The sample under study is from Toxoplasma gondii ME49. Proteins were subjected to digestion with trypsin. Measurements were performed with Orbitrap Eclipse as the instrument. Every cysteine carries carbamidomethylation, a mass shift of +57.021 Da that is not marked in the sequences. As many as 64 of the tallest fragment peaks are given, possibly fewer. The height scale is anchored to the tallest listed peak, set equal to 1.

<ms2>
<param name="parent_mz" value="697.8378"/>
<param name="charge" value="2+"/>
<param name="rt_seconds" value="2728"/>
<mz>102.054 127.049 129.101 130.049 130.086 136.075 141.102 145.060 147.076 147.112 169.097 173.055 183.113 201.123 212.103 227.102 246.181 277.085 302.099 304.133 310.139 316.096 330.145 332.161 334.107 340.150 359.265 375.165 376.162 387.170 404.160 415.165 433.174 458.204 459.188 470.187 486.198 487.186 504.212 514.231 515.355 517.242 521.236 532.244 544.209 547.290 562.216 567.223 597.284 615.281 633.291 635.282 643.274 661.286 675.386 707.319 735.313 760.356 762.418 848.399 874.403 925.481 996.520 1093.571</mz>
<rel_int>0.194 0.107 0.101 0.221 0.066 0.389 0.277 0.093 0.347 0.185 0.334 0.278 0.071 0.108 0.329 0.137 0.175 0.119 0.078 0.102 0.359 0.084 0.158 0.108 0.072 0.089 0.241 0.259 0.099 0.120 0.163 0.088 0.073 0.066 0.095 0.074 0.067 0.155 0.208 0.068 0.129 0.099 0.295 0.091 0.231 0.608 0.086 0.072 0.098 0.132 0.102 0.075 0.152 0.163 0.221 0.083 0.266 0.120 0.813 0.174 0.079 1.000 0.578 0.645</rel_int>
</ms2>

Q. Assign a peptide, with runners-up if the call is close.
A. GDEPAYSCGVIVK
Confidence in the match: 99%
Next best: none found

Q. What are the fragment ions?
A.
  102.05 immonium E
  129.10 y1-H2O
  130.09 y1-NH3
  136.08 immonium Y
  141.10 internal-PA-CO
  145.06 a2
  147.11 y1
  169.10 internal-PA
  173.06 b2
  227.10 internal-EP
  246.18 y2
  302.10 b3
  332.16 internal-PAY
  359.27 y3
  404.16 internal-SCGV
  470.19 b5
  515.36 y5
  547.29 y10^2
  675.39 y6
  762.42 y7
  925.48 y8
  996.52 y9
  1093.57 y10
Probably mixed in: EVEM(+15.99)GVVNPNYQ/2 at m/z 697.82, with y1 147.08, y2 310.14, y4 521.24, b5 562.22, y5 635.28, b6 661.29, b7 760.36, b8 874.40